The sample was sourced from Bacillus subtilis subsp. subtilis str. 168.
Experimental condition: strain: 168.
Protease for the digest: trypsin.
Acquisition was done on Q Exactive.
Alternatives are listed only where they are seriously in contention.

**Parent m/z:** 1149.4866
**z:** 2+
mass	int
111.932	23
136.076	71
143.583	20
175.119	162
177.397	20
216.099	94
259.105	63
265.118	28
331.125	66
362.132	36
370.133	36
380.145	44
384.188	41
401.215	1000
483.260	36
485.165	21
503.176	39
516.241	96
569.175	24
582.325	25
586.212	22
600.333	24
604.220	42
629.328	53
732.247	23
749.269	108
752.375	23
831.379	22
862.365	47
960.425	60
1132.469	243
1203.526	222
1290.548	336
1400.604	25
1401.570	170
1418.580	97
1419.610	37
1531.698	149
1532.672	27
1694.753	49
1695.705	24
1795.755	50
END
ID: GDSQDTYLQSAGDESDLDPER
Probability correct: 0.99
Alternatives: n/a
Chemical formula: C92H140N26O43; Mass error: +0.8 ppm; Explained intensity: 89%; Bond coverage: 13 of 20; Protein match: Uncharacterized protein YlaL (ylaL, O07636); Position in protein: 34-54; Protein's organism: Bacillus subtilis; Measured neutral mass: 2296.959 Da; Order taken from the database: G1-D5, G12-D13, S15-D16, P19-E20
Fragment ions: 401.215 y3, 1290.548 y12, 1132.469 y10, 1203.526 y11, 1401.570 y13-NH3, 175.119 y1, 1531.698 y14, 749.269 b7-H2O, 1418.580 y13, 516.241 y4, 216.099 int(SQ), 136.076 imm. Y, 331.125 int(DSQ), 960.425 y8, 629.328 y5, 1694.753 y15, 862.365 b8-H2O, 380.145 int(DTY), 604.220 b6, 384.188 y3-NH3, 503.176 b5, 370.133 b4-H2O, 362.132 int(DTY-H2O), 265.118 int(TY), 1400.604 y13-H2O, 831.379 y7, 586.212 b6-H2O, 485.165 b5-H2O